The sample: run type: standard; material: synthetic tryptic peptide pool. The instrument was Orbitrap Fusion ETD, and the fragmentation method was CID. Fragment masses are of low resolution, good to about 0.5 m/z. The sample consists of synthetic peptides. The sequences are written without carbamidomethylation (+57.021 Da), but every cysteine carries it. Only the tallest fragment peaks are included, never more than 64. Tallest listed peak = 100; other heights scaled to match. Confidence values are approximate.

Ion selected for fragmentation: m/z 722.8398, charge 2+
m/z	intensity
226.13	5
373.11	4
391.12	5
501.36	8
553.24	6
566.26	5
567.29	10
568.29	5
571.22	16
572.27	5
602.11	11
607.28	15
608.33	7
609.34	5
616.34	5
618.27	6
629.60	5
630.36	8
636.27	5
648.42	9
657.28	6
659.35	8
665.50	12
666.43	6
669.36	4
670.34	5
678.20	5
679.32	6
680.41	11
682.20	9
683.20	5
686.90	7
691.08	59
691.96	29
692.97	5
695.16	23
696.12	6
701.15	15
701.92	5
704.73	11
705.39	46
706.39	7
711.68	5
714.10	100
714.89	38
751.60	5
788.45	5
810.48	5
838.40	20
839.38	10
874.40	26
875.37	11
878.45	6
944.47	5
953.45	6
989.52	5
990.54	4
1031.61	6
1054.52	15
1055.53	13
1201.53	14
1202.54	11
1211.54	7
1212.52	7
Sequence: DKFTDSAIAM(+15.99)N(+0.98)SK (95%)
Molecular formula: C60H97N15O24S
Precursor neutral mass: 1443.665 Da
Order not fixed by the main ion series: S6-A7, A9-N11, S12-K13
Matched peaks: 714.10 precursor-H2O²⁺, 838.40 y8, 607.28 b5, 1054.52 y10, 1201.53 y11, 665.50 y12²⁺, 1202.54 y11 iso1, 680.41 y6, 839.38 y8 iso1, 567.29 y5, 1211.54 b11, 1212.52 b11 iso1, 608.33 b5 iso1, 953.45 y9, 878.45 b8, 226.13 b2-H2O, 391.12 b3